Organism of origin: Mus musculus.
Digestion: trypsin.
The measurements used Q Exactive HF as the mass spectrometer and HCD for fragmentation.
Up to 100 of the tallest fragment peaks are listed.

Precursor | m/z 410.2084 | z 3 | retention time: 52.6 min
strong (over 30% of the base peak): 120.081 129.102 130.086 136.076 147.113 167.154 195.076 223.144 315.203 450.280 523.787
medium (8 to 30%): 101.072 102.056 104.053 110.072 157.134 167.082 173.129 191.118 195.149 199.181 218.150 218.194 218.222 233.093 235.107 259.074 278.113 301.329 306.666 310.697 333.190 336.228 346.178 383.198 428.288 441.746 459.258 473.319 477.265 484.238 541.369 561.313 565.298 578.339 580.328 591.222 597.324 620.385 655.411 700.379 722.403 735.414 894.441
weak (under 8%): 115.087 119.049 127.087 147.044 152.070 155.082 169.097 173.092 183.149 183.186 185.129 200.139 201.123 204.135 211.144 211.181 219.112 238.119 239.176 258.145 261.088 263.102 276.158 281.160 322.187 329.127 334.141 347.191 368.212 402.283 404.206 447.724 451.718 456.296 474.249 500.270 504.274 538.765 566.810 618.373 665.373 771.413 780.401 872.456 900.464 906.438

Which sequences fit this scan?
QM(+15.99)AFDFARVK
Conf.: 99%

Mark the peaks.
[(101.07, "a1"), (104.05, "immonium M"), (120.08, "immonium F"), (129.10, "y1-H2O"), (130.09, "y1-NH3"), (147.11, "y1"), (259.07, "b2-NH3"), (310.70, "y5++"), (329.13, "b3-H2O"), (334.14, "int. AFD"), (368.21, "y6++"), (402.28, "y3"), (404.21, "precursor-H2O+++"), (441.75, "y7++"), (456.30, "y4-NH3"), (473.32, "y4"), (477.27, "y8++"), (591.22, "b5-H2O"), (620.39, "y5"), (735.41, "y6")]
Looks chimeric with: YNLLPAK, 2+, precursor 409.74. Ions: y2 218.15, b2 278.11, y3 315.20, y4 428.29, y5 541.37, y6 655.41